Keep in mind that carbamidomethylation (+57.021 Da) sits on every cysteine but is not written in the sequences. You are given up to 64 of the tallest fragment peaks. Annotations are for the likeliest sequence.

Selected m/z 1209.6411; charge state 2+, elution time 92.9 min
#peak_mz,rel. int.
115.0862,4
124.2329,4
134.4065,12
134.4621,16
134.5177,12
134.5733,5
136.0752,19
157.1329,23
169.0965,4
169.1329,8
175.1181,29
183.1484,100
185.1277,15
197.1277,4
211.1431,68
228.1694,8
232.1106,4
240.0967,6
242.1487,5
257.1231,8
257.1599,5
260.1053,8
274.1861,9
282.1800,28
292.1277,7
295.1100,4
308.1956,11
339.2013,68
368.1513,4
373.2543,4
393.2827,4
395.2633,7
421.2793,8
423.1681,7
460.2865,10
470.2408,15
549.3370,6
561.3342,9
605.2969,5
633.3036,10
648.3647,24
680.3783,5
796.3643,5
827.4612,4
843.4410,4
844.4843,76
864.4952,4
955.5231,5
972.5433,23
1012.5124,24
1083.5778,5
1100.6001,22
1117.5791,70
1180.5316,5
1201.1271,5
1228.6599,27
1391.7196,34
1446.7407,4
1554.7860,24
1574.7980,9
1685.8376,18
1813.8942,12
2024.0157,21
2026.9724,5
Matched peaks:
175.1181 → y1
274.1861 → y2
373.2543 → y3
460.2865 → y4
561.3342 → y5
648.3647 → y6
844.4843 → y8
972.5433 → y9
1100.6001 → y10
1228.6599 → y11
1391.7196 → y12
1554.7860 → y13
1685.8376 → y14
1813.8942 → y15
2024.0157 → y17
1012.5124 → y17++
1117.5791 → y19++
185.1277 → b2
282.1800 → b3
395.2633 → b4
864.4952 → b8
1446.7407 → b12
1574.7980 → b13
257.1599 → y2-NH3
827.4612 → y8-NH3
955.5231 → y9-NH3
1083.5778 → y10-NH3
157.1329 → a2
1201.1271 → prec-NH3++
169.1329 → internal PV-CO
183.1484 → internal IP-CO
197.1277 → internal PV
211.1431 → internal IP
232.1106 → internal QM-CO
242.1487 → internal IQ
257.1231 → internal QQ
260.1053 → internal QM
292.1277 → internal YQ
295.1100 → internal MY
308.1956 → internal PLP
339.2013 → internal PIQ
421.2793 → internal IPLP
423.1681 → internal QMY
470.2408 → internal PIQM
549.3370 → internal PLPIQ
633.3036 → internal PIQMY
680.3783 → internal PLPIQM
796.3643 → internal PIQMYY
136.0752 → imm Y
Candidate: AIPLPIQMYYQQQPVSTSVVR - firm, 99%
Elemental formula: C110H176N28O31S
Backbone bonds with an ion: 17 of 20
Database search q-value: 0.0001
Protein: AT-rich interactive domain-containing protein 2 (ARID2, Q68CP9)
Protein's organism: Homo sapiens
Precursor neutral mass: 2417.268 Da

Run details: The analysed material came from Homo sapiens. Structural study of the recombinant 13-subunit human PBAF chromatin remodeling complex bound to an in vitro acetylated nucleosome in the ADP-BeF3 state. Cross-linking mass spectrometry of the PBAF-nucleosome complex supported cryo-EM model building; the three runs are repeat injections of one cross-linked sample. Recorded for this sample: strain: Expi293F; material: purified recombinant PBAF complex bound to acetylated nucleosome; treatment: DSS cross-linking with ADP-BeF3. enzyme=trypsin. Instrument = Q Exactive; fragmentation = HCD.